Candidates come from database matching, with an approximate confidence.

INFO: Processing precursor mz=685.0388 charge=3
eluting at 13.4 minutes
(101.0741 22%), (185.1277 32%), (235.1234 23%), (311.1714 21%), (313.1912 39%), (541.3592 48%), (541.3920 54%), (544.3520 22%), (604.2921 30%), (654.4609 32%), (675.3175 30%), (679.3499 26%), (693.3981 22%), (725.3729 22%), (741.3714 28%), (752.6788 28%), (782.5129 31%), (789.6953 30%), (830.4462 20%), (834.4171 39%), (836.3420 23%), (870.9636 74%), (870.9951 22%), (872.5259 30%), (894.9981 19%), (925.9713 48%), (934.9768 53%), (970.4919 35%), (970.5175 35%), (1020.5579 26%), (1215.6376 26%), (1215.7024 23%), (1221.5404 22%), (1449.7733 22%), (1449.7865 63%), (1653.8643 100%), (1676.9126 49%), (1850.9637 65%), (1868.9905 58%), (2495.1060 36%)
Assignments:
mz,ion
185.1277,b2
313.1912,b3
654.4609,y6
679.3499,precursor-NH3+++
782.5129,y7
870.9636,y16++
925.9713,y17-H2O++
934.9768,y17++
970.5175,y18++
1449.7865,y13
1653.8643,y15
1676.9126,y16-CH4SO
1850.9637,y17-H2O
1868.9905,y17
Suggested sequence: IAQSGFPHAQSM(+15.99)QLPALIK
Probability correct: 90%
Not ruled out: none found
Mods: oxidation on M12 | Backbone bonds with an ion: 7 of 18 | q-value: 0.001 | Neutral mass: 2052.095 Da

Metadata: In terms of species, the sample is from Pseudomonas syringae. Secretome of Pseudomonas syringae pv. actinidiae biovar 3 was compared after 24 h in hrp-inducing minimal medium with or without kiwifruit or tomato leaf extract. The study asks how plant signals and temperature affect type III secretion and protein secretion. Conditions of this sample: material: culture supernatant (secretome); medium: hrp-inducing minimal medium (HIM). Cleavage enzyme: trypsin. Acquired on TripleTOF 5600.